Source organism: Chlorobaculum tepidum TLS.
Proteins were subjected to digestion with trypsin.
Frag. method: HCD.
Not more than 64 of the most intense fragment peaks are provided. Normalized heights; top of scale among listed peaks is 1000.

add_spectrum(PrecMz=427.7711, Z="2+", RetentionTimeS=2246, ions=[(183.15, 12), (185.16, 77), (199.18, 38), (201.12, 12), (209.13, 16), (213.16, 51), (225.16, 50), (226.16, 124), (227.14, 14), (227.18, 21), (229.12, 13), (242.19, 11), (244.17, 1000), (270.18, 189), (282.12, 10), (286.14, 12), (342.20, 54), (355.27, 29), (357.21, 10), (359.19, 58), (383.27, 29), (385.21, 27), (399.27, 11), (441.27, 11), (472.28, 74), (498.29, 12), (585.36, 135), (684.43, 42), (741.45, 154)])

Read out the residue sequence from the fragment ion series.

Neutral mass 853.528 Da (precursor m/z 427.7711, 2+).

In the y series, reading runs from the C-terminus and begins at water plus a proton (19.018):
y2 244.17: +225.15 = a mass that would fit K + P
y3 359.19: +115.02 = D
y4 472.28: +113.09 = L/I
y5 585.36: +113.08 = L/I
y6 684.43: +99.07 = V
y7 741.45: +57.02 = G
Last y ion to MH+: 113.08 = L/I

In the b series, reading runs from the N-terminus and begins at a proton (1.007):
b ion 270.18: +269.17 = a mass that would fit L/I + R
b ion 383.27: +113.09 = L/I

Partial sequence: LGVLLD[gap 225.15]. Any L could be I.

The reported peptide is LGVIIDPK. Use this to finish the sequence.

225.15: PK, 225.148 by calculation
Total: 853.527 Da calculated, 853.528 Da from the precursor.

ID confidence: 99%
Peak annotations: 185.16 -> int(VI-CO) | 199.18 -> int(II-CO) | 201.12 -> int(ID-CO) | 213.16 -> int(VI) | 226.16 -> y2-H2O | 227.14 -> y2-NH3 | 227.18 -> int(II) | 229.12 -> int(ID) | 242.19 -> a3 | 244.17 -> y2 | 270.18 -> b3 | 342.20 -> int(IID) | 355.27 -> a4 | 359.19 -> y3 | 383.27 -> b4 | 441.27 -> int(VIID) | 472.28 -> y4 | 585.36 -> y5 | 684.43 -> y6 | 741.45 -> y7